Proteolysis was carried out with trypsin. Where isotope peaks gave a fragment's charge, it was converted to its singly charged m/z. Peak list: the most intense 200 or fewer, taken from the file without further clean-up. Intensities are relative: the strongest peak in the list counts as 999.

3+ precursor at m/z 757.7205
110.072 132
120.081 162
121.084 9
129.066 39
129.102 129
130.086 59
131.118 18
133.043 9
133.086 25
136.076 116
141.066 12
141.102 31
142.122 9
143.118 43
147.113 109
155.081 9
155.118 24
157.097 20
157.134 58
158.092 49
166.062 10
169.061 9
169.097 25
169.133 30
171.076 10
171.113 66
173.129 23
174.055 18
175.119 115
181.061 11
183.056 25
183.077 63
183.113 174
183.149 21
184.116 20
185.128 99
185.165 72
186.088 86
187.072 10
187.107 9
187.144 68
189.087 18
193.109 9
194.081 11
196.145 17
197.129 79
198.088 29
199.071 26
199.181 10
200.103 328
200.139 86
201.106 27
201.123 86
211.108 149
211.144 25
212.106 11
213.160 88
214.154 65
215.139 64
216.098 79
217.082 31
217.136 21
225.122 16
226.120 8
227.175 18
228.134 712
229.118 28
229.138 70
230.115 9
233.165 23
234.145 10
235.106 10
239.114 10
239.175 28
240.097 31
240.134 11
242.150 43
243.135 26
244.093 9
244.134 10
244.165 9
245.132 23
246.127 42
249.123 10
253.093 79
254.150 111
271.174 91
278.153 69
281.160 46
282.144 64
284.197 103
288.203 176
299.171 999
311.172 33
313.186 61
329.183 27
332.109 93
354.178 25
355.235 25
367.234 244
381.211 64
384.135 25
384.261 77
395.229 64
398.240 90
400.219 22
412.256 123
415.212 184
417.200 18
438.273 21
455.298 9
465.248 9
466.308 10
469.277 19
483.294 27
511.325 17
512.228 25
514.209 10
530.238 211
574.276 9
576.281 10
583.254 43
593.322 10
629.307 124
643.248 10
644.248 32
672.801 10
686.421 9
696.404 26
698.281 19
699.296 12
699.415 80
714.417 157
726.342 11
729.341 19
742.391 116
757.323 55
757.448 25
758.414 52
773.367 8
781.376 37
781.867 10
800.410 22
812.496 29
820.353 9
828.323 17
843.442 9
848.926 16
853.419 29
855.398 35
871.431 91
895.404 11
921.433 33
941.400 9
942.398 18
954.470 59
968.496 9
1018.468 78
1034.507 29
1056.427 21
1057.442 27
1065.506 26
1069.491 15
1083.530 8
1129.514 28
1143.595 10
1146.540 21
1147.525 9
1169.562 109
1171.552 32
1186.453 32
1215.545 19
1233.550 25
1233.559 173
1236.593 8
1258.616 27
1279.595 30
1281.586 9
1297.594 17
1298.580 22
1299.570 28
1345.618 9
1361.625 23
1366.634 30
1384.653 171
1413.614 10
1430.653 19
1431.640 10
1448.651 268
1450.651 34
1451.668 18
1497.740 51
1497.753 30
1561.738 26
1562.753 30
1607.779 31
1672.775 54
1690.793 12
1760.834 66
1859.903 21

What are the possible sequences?
LNALVAQISQSQM(+15.99)ELVDHMK - 99%

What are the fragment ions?
147.113 = y1; 278.153 = y2; 415.212 = y3; 530.238 = y4; 629.307 = y5; 742.391 = y6; 871.431 = y7; 1018.468 = y8; 1233.559 = y10; 1361.625 = y11; 1448.651 = y12; 1561.738 = y13; 781.376 = y13(2+); 1760.834 = y15; 1859.903 = y16; 228.134 = b2; 299.171 = b3; 412.256 = b4; 511.325 = b5; 129.102 = y1-H2O; 130.086 = y1-NH3; 512.228 = y4-H2O; 853.419 = y7-H2O; 954.470 = y8-CH4SO; 1169.562 = y10-CH4SO; 1215.545 = y10-H2O; 672.801 = y11-NH3(2+); 1384.653 = y12-CH4SO; 1497.740 = y13-CH4SO; 1672.775 = y14-NH3; 211.108 = b2-NH3; 281.160 = b3-H2O; 282.144 = b3-NH3; 395.229 = b4-NH3; 200.139 = a2; 271.174 = a3; 384.261 = a4; 143.118 = int(VA-CO); 157.134 = int(AL-CO); 158.092 = int(NA-CO); 171.113 = int(VA); 173.129 = int(IS-CO); 183.113 = int(IS-H2O); 185.128 = int(AL); 185.165 = int(LV-CO); 186.088 = int(NA); 198.088 = int(SQ-H2O); 200.103 = int(AQ); 201.123 = int(IS); 213.160 = int(LV); 214.154 = int(QI-CO); 215.139 = int(EL-CO); 216.098 = int(SQ); 225.122 = int(EL-H2O); 242.150 = int(QI); 243.135 = int(EL); 253.093 = int(DH); 284.197 = int(ALV); 311.172 = int(QIS-H2O); 313.186 = int(AQI); 329.183 = int(QIS); 355.235 = int(ALVA); 384.135 = int(DHM); 398.240 = int(NALV); 400.219 = int(AQIS); 465.248 = int(LVDH); 110.072 = imm H; 184.116 = int(IS-H2O) isotope; 201.106 = int(AQ) isotope; 229.138 = b2 isotope; 1562.753 = y13 isotope

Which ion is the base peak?
m/z 299.171 = b3; the first 3 residues (LNA), charge 1+.

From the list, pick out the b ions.
b2, b3, b4 and b5.

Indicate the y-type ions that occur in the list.
y1, y2, y3, y4, y5, y6, y7, y8, y10, y11, y12, y13, y15 and y16.